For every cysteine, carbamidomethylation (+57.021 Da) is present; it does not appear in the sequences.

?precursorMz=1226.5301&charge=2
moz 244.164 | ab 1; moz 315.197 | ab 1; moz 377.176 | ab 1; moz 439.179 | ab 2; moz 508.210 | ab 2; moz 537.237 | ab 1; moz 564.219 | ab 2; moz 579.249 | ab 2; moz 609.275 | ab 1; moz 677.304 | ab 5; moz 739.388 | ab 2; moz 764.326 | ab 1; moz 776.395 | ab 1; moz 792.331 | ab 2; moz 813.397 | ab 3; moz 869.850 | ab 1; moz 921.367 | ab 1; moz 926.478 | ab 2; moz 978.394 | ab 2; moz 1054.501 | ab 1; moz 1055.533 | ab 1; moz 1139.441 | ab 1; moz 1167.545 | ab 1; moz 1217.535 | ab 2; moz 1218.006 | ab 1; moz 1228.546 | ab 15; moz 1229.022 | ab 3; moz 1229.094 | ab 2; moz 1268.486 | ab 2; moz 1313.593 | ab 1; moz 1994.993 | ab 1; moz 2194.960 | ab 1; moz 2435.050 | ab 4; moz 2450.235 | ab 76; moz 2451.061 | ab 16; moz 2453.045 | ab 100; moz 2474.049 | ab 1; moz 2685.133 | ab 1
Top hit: IAQLEEELEEEQGN(deam)MEAMSDR (65%) / IAQLEEELEEEQ(deam)GNMEAMSDR (20%)
The fragments leave the site open.
Source protein: Myosin-11 (Myh11, O08638) | Protein positions: 1738-1758 | Protein's organism: Mus musculus
Annotation for the first candidate: b7 813.397; y5 579.249; precursor-H2O++ 1217.535; b8 926.478; y11 1268.486; y4 508.210; y3 377.176; b11 1313.593; b9 1055.533; y10 1139.441; precursor-NH3++ 1218.006; b10-NH3 1167.545

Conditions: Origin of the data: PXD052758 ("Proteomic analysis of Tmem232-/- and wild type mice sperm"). organism=Mus musculus. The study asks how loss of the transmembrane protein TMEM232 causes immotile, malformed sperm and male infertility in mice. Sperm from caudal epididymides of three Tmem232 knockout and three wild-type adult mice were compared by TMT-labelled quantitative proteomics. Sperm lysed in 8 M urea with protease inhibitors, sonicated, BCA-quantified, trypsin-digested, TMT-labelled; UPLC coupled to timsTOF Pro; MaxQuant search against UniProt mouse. Conditions of this sample: material: sperm from caudal epididymis; time: 8 weeks old; multiplexed genotypes: Tmem232 knockout and wild type. Digestion was done with trypsin. The instrument used was timsTOF Pro. The peak lists were processed by MaxQuant, which moves fragments of known charge to their 1+ m/z.